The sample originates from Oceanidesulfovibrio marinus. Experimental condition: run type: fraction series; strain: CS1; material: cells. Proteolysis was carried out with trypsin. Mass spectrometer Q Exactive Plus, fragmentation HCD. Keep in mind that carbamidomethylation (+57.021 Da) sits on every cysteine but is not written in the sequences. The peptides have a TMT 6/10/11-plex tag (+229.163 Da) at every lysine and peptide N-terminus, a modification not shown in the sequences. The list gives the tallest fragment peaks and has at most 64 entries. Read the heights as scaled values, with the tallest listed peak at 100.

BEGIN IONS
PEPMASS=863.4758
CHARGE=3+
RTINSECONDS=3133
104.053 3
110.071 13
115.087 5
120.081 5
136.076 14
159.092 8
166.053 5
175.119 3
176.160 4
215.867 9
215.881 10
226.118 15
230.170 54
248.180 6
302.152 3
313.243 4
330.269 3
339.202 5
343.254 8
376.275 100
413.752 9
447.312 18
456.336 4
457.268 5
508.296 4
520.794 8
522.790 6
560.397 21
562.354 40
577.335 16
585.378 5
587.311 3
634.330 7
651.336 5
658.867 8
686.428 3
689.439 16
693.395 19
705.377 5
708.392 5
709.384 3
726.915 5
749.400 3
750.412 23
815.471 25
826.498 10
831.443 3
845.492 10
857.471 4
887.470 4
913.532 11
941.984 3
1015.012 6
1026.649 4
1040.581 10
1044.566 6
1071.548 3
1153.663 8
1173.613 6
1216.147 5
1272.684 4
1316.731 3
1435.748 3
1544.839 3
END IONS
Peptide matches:
1. LLETEPQLYVEMSHELAK 99%
Monoisotopic mass: 2587.3973 Da | Mass error: +3.2 ppm | Share of listed intensity explained: 63% | Cleavages seen: 16 of 17 | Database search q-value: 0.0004 | Order taken from the database: P6-Q7
Peak labels:
m/z 376.28: y1
m/z 447.31: y2
m/z 560.40: y3
m/z 689.44: y4
m/z 826.50: y5
m/z 413.75: y5(2+)
m/z 913.53: y6
m/z 457.27: y6(2+)
m/z 1044.57: y7
m/z 522.79: y7(2+)
m/z 1173.61: y8
m/z 587.31: y8(2+)
m/z 1272.68: y9
m/z 1435.75: y10
m/z 887.47: y13(2+)
m/z 343.25: b1
m/z 456.34: b2
m/z 585.38: b3
m/z 686.43: b4
m/z 815.47: b5
m/z 1040.58: b7
m/z 1153.66: b8
m/z 1316.73: b9
m/z 1544.84: b11
m/z 1015.01: b15(2+)
m/z 1071.55: b16(2+)
m/z 941.98: b14-17(2+)
m/z 857.47: prec-18(3+)
m/z 226.12: PQ internal
m/z 339.20: PQL internal
m/z 104.05: Imm-M
m/z 110.07: Imm-H
m/z 136.08: Imm-Y
m/z 230.17: intact tag